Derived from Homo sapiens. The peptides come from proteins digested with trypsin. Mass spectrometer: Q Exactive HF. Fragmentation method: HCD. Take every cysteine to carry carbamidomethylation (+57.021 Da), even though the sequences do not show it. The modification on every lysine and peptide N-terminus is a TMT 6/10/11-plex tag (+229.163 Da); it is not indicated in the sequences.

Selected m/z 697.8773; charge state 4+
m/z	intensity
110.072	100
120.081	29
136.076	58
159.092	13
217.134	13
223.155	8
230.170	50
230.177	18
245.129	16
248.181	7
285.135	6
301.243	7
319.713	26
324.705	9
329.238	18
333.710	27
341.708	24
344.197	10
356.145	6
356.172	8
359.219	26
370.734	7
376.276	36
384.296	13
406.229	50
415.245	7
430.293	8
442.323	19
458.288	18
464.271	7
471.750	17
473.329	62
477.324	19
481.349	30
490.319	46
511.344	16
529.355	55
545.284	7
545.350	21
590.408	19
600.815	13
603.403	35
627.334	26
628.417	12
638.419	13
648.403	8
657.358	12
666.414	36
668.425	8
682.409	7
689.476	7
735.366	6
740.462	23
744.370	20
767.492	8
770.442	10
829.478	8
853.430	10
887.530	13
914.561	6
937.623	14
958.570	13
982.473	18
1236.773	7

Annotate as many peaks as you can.
Imm-H = 110.072; Imm-F = 120.081; Imm-Y = 136.076; internal-PF-CO = 217.134; cleaved tag = 230.170; internal-PF = 245.129; internal-FH = 285.135; a1 = 301.243; b4-H2O^2+ = 324.705; b1 = 329.238; b4^2+ = 333.710; internal-PFV = 344.197; internal-AFH = 356.172; y4^2+ = 370.734; y1 = 376.276; b5^2+ = 415.245; b2 = 442.323; y2 = 490.319; b3-H2O = 511.344; b3 = 529.355; b9^2+ = 600.815; y3 = 603.403; b10-H2O^2+ = 627.334; a4 = 638.419; b4-H2O = 648.403; b4 = 666.414; b12-H2O^2+ = 735.366; y4 = 740.462; b12^2+ = 744.370; b5 = 829.478; y5 = 887.530; y6 = 958.570

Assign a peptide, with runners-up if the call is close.
VISHYAGQDATDPFVAFHINK, probability 99%